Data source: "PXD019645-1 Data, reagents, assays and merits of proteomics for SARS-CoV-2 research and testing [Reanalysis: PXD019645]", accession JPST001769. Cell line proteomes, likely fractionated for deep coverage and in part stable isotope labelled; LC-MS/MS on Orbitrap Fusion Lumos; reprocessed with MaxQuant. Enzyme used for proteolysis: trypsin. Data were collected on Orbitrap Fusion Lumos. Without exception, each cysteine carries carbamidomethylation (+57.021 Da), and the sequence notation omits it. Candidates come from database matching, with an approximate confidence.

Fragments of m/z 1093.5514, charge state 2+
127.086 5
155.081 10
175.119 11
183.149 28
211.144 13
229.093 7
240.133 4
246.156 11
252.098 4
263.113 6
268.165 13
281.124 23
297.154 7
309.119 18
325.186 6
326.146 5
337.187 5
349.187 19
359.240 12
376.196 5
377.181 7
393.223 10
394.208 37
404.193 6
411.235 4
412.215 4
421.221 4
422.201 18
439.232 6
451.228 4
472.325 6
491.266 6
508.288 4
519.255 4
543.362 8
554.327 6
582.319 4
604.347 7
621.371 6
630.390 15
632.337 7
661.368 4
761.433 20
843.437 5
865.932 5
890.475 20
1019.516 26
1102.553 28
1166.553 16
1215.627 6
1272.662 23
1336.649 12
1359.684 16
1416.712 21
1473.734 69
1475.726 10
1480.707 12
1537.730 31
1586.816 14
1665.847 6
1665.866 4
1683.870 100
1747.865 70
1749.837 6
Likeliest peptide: GNGPLPLGGSGLM[+15.9949]EEMSALLAR (prob. 99%)
Calculated mass: 2185.0871 Da
Error: +0.5 ppm
Matched intensity: 70%
Peak assignments: y1 = 175.12; y2 = 246.16; y3 = 359.24; y4 = 472.33; y5 = 543.36; y6 = 630.39; y7 = 761.43; y8 = 890.48; y9 = 1019.52; y10 = 1166.55; y12 = 1336.65; y14 = 1480.71; y15 = 1537.73; y17 = 1747.87; b3 = 229.09; b4 = 326.15; b5 = 439.23; y10-CH4SO = 1102.55; y12-CH4SO = 1272.66; y13-CH4SO = 1359.68; y14-CH4SO = 1416.71; y15-CH4SO = 1473.73; y16-CH4SO = 1586.82; y17-CH4SO = 1683.87; y17-NH3++ = 865.93; b4-NH3 = 309.12; b5-H2O = 421.22; b5-NH3 = 422.20; b6-NH3 = 519.26; b7-NH3 = 632.34; a5 = 411.24; int GPL = 268.17; int PLGG = 325.19